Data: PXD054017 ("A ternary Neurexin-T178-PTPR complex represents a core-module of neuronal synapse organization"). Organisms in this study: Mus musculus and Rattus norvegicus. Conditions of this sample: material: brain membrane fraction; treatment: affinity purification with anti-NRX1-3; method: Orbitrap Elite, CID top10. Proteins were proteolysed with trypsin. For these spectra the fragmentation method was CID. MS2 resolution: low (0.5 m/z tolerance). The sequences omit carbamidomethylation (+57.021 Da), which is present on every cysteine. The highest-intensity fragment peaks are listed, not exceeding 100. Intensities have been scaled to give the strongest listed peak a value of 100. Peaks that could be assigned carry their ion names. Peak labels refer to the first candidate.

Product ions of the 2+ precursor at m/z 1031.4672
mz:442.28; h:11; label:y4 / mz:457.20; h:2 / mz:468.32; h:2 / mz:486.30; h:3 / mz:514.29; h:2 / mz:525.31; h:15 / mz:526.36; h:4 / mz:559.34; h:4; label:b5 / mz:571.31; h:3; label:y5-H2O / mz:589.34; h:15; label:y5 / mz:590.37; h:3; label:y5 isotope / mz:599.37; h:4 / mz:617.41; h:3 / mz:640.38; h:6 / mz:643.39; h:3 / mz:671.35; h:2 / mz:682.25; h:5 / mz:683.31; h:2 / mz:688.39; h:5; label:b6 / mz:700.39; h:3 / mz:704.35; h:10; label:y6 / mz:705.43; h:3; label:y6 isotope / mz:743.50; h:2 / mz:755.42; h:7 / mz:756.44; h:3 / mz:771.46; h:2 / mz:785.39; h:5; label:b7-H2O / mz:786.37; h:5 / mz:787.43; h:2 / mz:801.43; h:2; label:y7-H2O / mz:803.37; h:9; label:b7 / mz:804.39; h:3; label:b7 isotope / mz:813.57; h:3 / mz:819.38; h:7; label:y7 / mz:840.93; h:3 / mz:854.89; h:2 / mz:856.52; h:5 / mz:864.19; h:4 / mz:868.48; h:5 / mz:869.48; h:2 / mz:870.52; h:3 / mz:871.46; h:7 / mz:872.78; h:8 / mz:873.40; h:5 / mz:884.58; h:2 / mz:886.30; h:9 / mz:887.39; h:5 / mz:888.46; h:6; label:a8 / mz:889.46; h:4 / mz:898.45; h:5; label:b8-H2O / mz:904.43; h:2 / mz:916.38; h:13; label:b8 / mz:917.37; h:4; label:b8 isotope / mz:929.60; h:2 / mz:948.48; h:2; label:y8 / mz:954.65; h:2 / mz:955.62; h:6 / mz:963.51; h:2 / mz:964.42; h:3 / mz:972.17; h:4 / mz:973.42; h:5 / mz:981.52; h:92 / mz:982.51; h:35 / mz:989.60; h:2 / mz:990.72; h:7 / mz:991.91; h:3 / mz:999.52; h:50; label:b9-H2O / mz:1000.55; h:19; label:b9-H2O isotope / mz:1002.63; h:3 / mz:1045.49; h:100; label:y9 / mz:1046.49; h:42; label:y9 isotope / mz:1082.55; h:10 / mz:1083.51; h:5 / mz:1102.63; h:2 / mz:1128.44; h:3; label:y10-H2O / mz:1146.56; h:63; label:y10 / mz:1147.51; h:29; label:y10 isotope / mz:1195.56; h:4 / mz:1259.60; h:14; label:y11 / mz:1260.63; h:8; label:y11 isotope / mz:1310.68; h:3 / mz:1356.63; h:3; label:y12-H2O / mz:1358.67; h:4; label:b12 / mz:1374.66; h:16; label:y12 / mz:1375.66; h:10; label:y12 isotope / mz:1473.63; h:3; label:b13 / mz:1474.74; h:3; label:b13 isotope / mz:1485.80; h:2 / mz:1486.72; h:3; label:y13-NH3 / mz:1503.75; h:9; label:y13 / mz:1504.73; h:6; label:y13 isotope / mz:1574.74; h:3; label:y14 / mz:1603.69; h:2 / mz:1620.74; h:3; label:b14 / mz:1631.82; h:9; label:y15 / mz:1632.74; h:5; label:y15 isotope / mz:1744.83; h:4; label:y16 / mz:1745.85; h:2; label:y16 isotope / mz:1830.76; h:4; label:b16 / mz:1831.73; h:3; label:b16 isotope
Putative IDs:
  WMLGAEDLTPEDDM[Oxidation]PIGR - secure, 99%
Mods: oxidation on M14 | Elemental formula: C88H136N22O31S2 | Precursor error: +0.7 ppm | Backbone bonds with an ion: 14 of 17 | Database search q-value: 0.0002 | Order taken from the database: W1-M2, P15-I16, G17-R18